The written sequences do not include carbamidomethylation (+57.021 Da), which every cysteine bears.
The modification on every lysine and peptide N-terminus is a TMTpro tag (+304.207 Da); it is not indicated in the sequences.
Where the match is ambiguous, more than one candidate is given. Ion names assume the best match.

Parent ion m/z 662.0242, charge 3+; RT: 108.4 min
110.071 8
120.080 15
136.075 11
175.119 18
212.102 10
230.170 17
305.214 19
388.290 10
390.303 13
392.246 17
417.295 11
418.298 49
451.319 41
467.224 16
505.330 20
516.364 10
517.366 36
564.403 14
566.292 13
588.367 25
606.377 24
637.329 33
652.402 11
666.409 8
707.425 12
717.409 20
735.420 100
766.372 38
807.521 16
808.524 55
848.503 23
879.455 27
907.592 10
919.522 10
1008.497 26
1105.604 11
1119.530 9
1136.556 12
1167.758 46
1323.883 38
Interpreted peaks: 735.42 = b4; 766.37 = y6; 637.33 = y5; 879.46 = y7; 1008.50 = y8; 588.37 = b3-H2O; 606.38 = b3; 848.50 = b5; 505.33 = b2; 717.41 = b4-H2O; 305.21 = intact tag; 175.12 = y1; 392.25 = b1; 467.22 = y3; 566.29 = y4; 1136.56 = y9; 707.43 = a4; 1105.60 = b7; 136.08 = imm(Y); 1119.53 = y9-NH3
Plausible peptides: {"SLTELQELEAVYER": 0.99}
Mods: only the fixed ones
Molecular formula: C81[13C]7H143N19[15N]2O30
Calculated mass: 1983.0485 Da
Error: +1.1 ppm
Intensity explained: 53%
Backbone bonds with an ion: 12 of 13
Organism: Mus musculus
Precursor neutral mass: 1983.051 Da

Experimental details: This sample is of Mus musculus origin. Recorded for this sample: material: chondrocytes; extract: total protein (unenriched); fraction: 06. Cleaved with trypsin. Instrument: Orbitrap Fusion Lumos.